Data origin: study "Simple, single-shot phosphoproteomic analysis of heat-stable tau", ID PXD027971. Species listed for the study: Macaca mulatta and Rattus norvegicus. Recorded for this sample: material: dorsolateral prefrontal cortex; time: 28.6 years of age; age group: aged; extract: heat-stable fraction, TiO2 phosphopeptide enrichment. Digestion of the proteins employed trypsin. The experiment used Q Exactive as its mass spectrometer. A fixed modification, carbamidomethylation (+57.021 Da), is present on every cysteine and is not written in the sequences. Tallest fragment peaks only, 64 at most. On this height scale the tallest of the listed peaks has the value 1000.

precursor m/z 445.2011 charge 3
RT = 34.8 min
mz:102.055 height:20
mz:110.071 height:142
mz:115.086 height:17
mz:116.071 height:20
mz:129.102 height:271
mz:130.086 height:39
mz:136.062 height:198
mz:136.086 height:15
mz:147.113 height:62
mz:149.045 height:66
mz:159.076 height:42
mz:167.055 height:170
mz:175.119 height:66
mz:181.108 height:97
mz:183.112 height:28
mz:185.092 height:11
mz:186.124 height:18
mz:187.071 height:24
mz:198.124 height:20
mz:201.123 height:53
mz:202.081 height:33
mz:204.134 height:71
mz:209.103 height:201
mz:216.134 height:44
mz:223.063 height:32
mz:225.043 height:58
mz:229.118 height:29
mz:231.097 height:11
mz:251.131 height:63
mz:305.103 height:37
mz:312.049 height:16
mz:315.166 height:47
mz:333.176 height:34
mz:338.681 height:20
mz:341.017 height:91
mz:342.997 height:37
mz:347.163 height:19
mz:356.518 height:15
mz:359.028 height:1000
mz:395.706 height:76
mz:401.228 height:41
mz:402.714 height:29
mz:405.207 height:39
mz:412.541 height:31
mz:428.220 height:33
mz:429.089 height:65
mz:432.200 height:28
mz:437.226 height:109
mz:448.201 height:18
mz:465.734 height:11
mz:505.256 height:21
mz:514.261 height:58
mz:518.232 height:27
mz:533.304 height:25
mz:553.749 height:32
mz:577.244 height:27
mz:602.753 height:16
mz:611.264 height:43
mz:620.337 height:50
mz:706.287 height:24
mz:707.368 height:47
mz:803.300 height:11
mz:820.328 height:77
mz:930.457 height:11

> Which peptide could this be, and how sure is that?
HAPGS[Phospho]PSSKTER (0.99)

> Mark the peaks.
102.06,immonium E
110.07,immonium H
175.12,y1
181.11,a2
209.10,b2
402.71,y7²⁺
405.21,y3
412.54,p-H3PO4³⁺
432.20,b5-H3PO4
437.23,y8-H3PO4²⁺
465.73,y9-H3PO4²⁺
514.26,y10-H3PO4²⁺
533.30,y4
620.34,y5
707.37,y6
930.46,y9-H3PO4

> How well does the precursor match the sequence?
A theoretical m/z of 445.2014 puts the error at -0.7 ppm.

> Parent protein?
Ankyrin 2 (ANK2, F7H4E8, Macaca mulatta), residues 1814 to 1825; number of other genes with the same peptide: 1.

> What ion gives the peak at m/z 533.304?
Ion: y4. m/z: 533.304. Corresponds to the last 4 residues (KTER), charge 1+.